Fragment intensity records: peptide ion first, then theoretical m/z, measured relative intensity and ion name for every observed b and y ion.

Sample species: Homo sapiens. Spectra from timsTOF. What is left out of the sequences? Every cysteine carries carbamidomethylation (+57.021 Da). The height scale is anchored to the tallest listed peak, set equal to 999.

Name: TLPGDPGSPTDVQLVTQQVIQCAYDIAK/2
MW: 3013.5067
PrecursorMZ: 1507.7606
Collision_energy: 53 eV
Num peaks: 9
331.234 840 y3+
484.240 424 b5+
609.324 651 y5+
725.346 999 b8+
840.392 394 y7+
968.451 507 y8+
1038.474 363 b11+
1081.535 295 y9+
1180.603 484 y10+

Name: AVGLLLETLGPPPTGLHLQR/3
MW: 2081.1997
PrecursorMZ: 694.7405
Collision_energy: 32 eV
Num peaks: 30
228.134 166 b3+
341.218 198 b4+
362.217 308 y6++
416.262 110 y3+
454.302 232 b5+
461.267 300 y8++
509.793 172 y9++
553.320 293 y4+
558.320 999 y10++
567.386 108 b6+
586.830 313 y11++
643.372 278 y12++
666.405 115 y5+
693.896 193 y13++
696.429 83 b7+
723.426 74 y6+
758.418 110 y14++
797.477 127 b8+
814.960 166 y15++
824.474 102 y7+
871.502 217 y16++
910.561 189 b9+
921.526 206 y8+
956.554 170 y18++
967.582 66 b10+
1018.579 225 y9+
1115.632 110 y10+
1172.653 91 y11+
1386.785 108 y13+
1515.828 55 y14+

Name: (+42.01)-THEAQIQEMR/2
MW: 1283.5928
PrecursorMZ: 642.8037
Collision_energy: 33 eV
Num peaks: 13
306.159 844 y2+
410.167 263 b3+
435.202 250 y3+
481.204 466 b4+
563.261 898 y4+
609.263 817 b5+
676.345 331 y5+
722.347 189 b6+
804.403 452 y6+
850.405 236 b7+
875.440 999 y7+
979.448 884 b8+
1004.483 729 y8+

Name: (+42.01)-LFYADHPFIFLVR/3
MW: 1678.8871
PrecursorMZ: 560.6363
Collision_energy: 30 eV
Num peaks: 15
387.271 512 y3+
446.276 819 y7++
534.340 751 y4+
572.319 999 y9++
607.838 777 y10++
647.424 751 y5+
652.298 461 b5+
689.369 999 y11++
762.904 956 y12++
789.357 914 b6+
794.492 495 y6+
891.545 956 y7+
1028.604 478 y8+
1143.631 316 y9+
1214.668 401 y10+

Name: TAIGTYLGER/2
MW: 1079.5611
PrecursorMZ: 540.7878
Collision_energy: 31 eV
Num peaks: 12
286.176 324 b3+
343.198 434 b4+
361.183 429 y3+
444.245 502 b5+
474.267 513 y4+
637.330 580 y5+
738.378 324 y6+
777.414 241 b8+
795.400 999 y7+
906.457 282 b9+
908.484 293 y8+
979.521 183 y9+

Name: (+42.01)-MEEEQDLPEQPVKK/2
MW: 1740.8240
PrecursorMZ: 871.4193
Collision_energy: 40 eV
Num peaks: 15
303.101 853 b2+
432.144 493 b3+
471.329 999 y4+
561.186 408 b4+
689.245 378 b5+
728.430 573 y6+
804.272 688 b6+
825.483 353 y7+
917.356 609 b7+
938.567 238 y8+
1014.408 213 b8+
1053.594 457 y9+
1181.652 432 y10+
1310.695 244 y11+
1439.738 238 y12+

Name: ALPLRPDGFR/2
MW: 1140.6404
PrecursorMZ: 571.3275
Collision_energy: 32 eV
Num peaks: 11
282.181 419 b3+
379.209 999 y3+
494.236 481 y4+
551.366 336 b5+
591.289 399 y5+
648.419 290 b6+
747.390 171 y6+
763.446 735 b7+
820.468 404 b8+
957.526 243 y8+
967.536 906 b9+

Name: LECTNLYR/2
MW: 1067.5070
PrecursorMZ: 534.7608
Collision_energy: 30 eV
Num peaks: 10
243.134 172 b2+
338.182 222 y2+
403.165 96 b3+
451.266 167 y3+
504.212 309 b4+
565.309 413 y4+
618.255 131 b5+
666.357 561 y5+
826.388 999 y6+
955.430 413 y7+

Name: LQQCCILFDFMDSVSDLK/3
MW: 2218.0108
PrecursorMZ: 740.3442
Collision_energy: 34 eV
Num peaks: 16
242.150 427 b2+
375.224 489 y3+
462.256 579 y4+
530.239 999 b4+
561.324 379 y5+
648.356 379 y6+
690.270 386 b5+
763.383 420 y7+
803.354 620 b6+
894.424 303 y8+
916.438 413 b7+
1041.492 386 y9+
1063.506 241 b8+
1156.519 303 y10+
1178.533 427 b9+
1303.588 372 y11+

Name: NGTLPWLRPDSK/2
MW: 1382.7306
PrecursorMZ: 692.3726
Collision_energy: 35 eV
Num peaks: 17
234.145 699 y2+
273.119 472 b3+
349.172 450 y3+
386.203 344 b4+
446.225 405 y4+
483.256 416 b5+
602.326 660 y5+
669.336 250 b6+
715.410 511 y6+
782.420 333 b7+
901.489 544 y7+
938.521 211 b8+
998.542 999 y8+
1111.626 477 y9+
1150.600 660 b10+
1212.674 278 y10+
1237.632 161 b11+

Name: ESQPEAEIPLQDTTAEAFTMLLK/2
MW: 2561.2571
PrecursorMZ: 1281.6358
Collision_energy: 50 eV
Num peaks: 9
373.281 799 y3+
504.321 568 y4+
571.236 999 b5+
605.369 281 y5+
642.273 250 b6+
771.316 287 b7+
884.400 580 b8+
952.517 456 y8+
1023.554 337 y9+